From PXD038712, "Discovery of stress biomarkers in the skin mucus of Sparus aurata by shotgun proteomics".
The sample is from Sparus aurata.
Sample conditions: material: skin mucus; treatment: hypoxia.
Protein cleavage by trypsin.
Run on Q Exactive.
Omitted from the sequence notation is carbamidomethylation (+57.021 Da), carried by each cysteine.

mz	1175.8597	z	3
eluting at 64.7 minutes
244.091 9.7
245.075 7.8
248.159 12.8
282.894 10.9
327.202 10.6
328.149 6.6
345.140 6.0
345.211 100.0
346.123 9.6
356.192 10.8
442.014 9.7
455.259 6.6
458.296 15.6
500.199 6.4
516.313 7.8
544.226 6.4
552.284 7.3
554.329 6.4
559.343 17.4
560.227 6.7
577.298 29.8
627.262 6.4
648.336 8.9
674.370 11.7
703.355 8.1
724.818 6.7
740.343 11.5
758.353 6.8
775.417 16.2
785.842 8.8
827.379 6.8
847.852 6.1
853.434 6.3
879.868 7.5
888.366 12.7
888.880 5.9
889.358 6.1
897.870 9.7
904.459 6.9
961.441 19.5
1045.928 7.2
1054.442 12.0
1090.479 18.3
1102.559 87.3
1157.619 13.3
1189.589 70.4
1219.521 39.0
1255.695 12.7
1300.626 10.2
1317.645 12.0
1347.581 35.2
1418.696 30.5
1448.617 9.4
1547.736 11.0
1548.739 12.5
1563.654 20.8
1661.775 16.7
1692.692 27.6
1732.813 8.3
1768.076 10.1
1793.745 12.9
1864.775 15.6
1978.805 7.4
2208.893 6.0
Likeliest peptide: SLSMQREEEEQTDETANETQSPTETDTLPTK
Match confidence: 99%
Formula: C141H229N39O64S | Error: -0.3 ppm | Protein: Zinc finger protein 185 with LIM domain (znf185, A0A671VRK1) | Protein positions: 763-793 | Taxon: Sparus aurata | Neutral mass: 3524.557 Da | Order not shown by the fragments: S1-R6, P22-T23, T30-K31
Assigned peaks: y3 345.211, y10 1102.559, y11 1189.589, b10 1219.521, b11 1347.581, y13 1418.696, b14 1692.692, b13 1563.654, b8 961.441, b9 1090.479, y5 559.343, y15 1661.775, y7 775.417, b16 1864.775, y4 458.296, b15 1793.745, y2 248.159, b15-H2O 2+ 888.366, y14 13C 1548.739, b18 2+ 1054.442, y12 1317.645, y6 674.370, y14 1547.736, y3-H2O 327.202, y12-NH3 1300.626, int NE 244.091, int TDE 346.123, b12 1448.617, y16 1732.813, b6 703.355, int DE 245.075, b17 1978.805, b18-NH3 2+ 1045.928, y8 904.459, b12 2+ 724.818, int PTE 328.149, int PTETD 544.226, int QTD 345.140, b19 2208.893